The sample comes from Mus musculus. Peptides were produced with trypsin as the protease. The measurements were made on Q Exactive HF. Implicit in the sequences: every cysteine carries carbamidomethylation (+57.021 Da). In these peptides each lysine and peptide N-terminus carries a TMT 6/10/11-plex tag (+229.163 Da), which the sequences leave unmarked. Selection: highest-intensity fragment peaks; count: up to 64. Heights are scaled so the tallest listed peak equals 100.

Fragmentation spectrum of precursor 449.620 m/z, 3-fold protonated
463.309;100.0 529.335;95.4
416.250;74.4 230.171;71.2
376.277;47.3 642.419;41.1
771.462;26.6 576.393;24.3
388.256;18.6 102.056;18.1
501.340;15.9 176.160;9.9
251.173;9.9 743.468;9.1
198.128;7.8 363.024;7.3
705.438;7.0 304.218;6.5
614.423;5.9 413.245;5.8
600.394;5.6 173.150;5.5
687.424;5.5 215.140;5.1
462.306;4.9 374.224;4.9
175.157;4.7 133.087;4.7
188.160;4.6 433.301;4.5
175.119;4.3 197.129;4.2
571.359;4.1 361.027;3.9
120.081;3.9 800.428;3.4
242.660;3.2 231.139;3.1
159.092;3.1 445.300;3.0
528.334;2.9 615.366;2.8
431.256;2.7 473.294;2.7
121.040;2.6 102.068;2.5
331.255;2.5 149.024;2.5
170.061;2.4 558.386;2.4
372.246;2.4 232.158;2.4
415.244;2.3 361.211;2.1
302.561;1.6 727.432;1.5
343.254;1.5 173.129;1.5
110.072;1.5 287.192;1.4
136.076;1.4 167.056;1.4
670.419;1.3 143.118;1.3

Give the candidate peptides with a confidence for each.
WLLELSK (confidence 99%)

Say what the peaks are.
imm. E = 102.056 | imm. W = 159.092 | cleaved tag = 230.171 | y(2)^2 = 232.158 | y(1) = 376.277 | a(1) = 388.256 | b(1) = 416.250 | y(2)-H2O = 445.300 | y(2) = 463.309 | a(2) = 501.340 | b(2) = 529.335 | y(3)-H2O = 558.386 | y(3) = 576.393 | a(3) = 614.423 | b(3) = 642.419 | y(4)-H2O = 687.424 | y(4) = 705.438 | a(4) = 743.468 | b(4) = 771.462

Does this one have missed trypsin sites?
No.

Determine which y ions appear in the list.
y1, y2, y3 and y4.